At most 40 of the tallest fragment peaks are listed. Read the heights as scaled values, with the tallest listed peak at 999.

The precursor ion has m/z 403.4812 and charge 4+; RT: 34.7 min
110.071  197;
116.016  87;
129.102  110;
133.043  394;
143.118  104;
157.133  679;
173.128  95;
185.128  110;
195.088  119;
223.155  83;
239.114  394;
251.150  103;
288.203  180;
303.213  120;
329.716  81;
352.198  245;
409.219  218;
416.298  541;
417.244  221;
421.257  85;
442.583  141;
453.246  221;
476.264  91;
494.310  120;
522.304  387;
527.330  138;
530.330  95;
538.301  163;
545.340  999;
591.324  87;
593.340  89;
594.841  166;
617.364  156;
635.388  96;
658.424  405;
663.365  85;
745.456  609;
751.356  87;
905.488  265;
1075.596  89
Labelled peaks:
y(2) +RK 303.213
y(3) +I 416.298
y(4) +E 545.340
y(5) +L 658.424
y(5)^2 329.716
y(6) +S 745.456
y(7) +C[+57.0215] 905.488
y(7)^2 453.246
y(9) +GI 1075.596
y(9)^2 538.301
y(10)^2 +L 594.841
y(11)^2 +H 663.365
y(11)^3 442.583
y(12)^3 +T 476.264
b(2) +AL 185.128
b(6) 593.340
y(1)-H2O 129.102
y(4)-H2O 527.330
a(2) 157.133
internal-HL-CO 223.155
internal-TH 239.114
internal-HL 251.150
internal-LTH 352.198
internal-THLG 409.219
internal-HLGI 421.257
imm. H 110.071
imm. C(cam) 133.043
Peptide candidates:
- ALTHLGIC[+57.0215]SLEIRK 99%
Calculated mass: 1609.8974 Da
Precursor mass error: -1.1 ppm
Backbone bonds with an ion: 11 of 13
Stretches of unproven order: A1-L2, R13-K14

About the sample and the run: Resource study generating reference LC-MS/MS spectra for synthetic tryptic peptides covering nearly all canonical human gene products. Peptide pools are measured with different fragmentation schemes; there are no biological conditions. Sample details: run type: standard. MS/MS fragmentation: HCD. Material: synthetic peptides.